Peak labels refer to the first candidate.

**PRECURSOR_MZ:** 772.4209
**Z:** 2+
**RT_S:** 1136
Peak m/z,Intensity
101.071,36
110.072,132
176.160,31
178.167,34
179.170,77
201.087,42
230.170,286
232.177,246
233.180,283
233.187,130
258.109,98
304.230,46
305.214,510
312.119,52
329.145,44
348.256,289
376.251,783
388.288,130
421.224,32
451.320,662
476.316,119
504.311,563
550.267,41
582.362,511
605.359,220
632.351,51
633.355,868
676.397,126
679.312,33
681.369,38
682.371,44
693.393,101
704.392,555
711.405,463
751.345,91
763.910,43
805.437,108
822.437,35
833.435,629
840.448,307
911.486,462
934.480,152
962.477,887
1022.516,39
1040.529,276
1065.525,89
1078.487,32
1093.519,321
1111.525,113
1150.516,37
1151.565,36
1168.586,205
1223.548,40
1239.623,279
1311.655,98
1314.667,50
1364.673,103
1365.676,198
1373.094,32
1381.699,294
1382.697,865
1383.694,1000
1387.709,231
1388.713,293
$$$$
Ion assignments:
451.320  y1 +K(tmtpro)
582.362  y2 +M
711.405  y3 +E
840.448  y4 +E
911.486  y5 +A
1040.529  y6 +E
1168.586  y7 +Q
376.251  b1 +(tmtpro)-A
504.311  b2 +Q
633.355  b3 +E
704.392  b4 +A
833.435  b5 +E
962.477  b6 +E
1093.519  b7 +M
693.393  y3-H2O
822.437  y4-H2O
1022.516  y6-H2O
1151.565  y7-NH3
348.256  a1
476.316  a2
605.359  a3
676.397  a4
805.437  a5
934.480  a6
1065.525  a7
763.910  prec-NH3++
201.087  internal EA
258.109  internal QE
329.145  internal QEA
101.071  Imm-Q
305.214  tag ion
Shortlist:
1. (tmtpro)-AQEAEEMK(tmtpro) (99%)
Mods: a TMTpro tag on the N-terminus and a TMTpro tag on K8
Calculated monoisotopic mass: 1542.8209 Da
Precursor error: +4.1 ppm
Share of listed intensity explained: 64%
Backbone bonds with an ion: 7 of 7
Source protein: Torsin-1A-interacting protein 1 (Tor1aip1, Q921T2)
Species: Mus musculus
Measured neutral mass: 1542.827 Da
Residues whose order the peaks leave open: none

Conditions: The material is from Mus musculus. Experimental condition: run type: fraction series; material: liver; fraction: 15. Proteins were digested with trypsin. How were the spectra acquired? On Orbitrap Exploris 480, using HCD.